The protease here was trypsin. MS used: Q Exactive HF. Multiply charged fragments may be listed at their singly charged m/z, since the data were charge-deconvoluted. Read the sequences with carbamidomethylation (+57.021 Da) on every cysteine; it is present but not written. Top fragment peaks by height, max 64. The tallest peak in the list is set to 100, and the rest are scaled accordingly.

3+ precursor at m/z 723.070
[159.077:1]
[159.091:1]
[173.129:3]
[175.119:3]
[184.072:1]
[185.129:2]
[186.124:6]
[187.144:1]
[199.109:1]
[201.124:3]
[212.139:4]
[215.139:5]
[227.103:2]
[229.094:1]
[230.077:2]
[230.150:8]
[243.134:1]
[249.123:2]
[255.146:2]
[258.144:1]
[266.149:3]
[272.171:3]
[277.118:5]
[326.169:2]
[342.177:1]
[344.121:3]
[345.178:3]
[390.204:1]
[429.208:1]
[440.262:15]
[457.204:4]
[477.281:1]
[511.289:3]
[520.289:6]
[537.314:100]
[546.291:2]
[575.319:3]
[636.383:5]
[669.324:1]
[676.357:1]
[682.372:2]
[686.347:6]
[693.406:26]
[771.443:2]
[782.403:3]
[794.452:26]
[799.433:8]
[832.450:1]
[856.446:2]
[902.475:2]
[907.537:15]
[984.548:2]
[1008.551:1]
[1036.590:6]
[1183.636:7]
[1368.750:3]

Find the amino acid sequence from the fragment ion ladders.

At charge 3+, a precursor m/z of 723.070 gives a neutral mass of 2166.188 Da.

Reading the y ions from the C-terminus, with water plus a proton (19.018) as the start:
y1 175.119: +156.101 = R
y2 272.171: +97.052 = P
y4 440.262: +168.091 = a gap that may be A + P (this step gives no order)
y5 537.314: +97.052 = P
y6 636.383: +99.069 = V
y7 693.406: +57.023 = G
y8 794.452: +101.046 = T
y9 907.537: +113.085 = L/I
y10 1036.590: +129.053 = E
Subtracting the last y ion from MH+: 1130.61 = residues not identified by this step

Beginning at a proton (1.007), read the b ions from the N-terminus:
b2 230.150: +229.143 = a gap that may be K + T (this step gives no order)
b3 345.178: +115.028 = D
b ion 686.347: +341.169 = residues not identified by this step
b ion 799.433: +113.086 = L/I
b ion 856.446: +57.013 = G
b ion 984.548: +128.102 = K

Joining the ladders at b 984.548 and y 1036.590: 147.06 = F

Putting the steps together: <gap 229.143>D<gap 341.169>LGKFELTGVP<gap 168.091>PR. This is not a full sequence. Mass does not tell L from I, so L stands for either.

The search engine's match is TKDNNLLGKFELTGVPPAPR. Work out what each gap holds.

TK accounts for the 229.143 gap (calc. 229.143).
NNL accounts for the 341.169 gap (calc. 341.170).
PA accounts for the 168.091 gap (calc. 168.090).
The peptide's calculated mass is 2166.180 Da.

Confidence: 0.99
Peak labels:
m/z 175.12: y1 +R
m/z 272.17: y2 +P
m/z 440.26: y4 +PA
m/z 537.31: y5 +P
m/z 636.38: y6 +V
m/z 693.41: y7 +G
m/z 794.45: y8 +T
m/z 907.54: y9 +L
m/z 1036.59: y10 +E
m/z 1183.64: y11 +F
m/z 1368.75: y13 +GK
m/z 230.15: b2 +TK
m/z 345.18: b3 +D
m/z 686.35: b6 +NNL
m/z 799.43: b7 +L
m/z 856.45: b8 +G
m/z 984.55: b9 +K
m/z 255.15: y2-NH3
m/z 520.29: y5-NH3
m/z 212.14: b2-H2O
m/z 669.32: b6-NH3
m/z 782.40: b7-NH3
m/z 159.08: internal TG
m/z 186.12: internal GK
m/z 187.14: internal LT-CO
m/z 215.14: internal LT
m/z 229.09: internal NN
m/z 230.08: internal DN
m/z 243.13: internal EL
m/z 249.12: internal FE-CO
m/z 258.14: internal TGV
m/z 266.15: internal PPA
m/z 277.12: internal FE
m/z 342.18: internal NNL
m/z 344.12: internal DNN
m/z 390.20: internal FEL
m/z 457.20: internal DNNL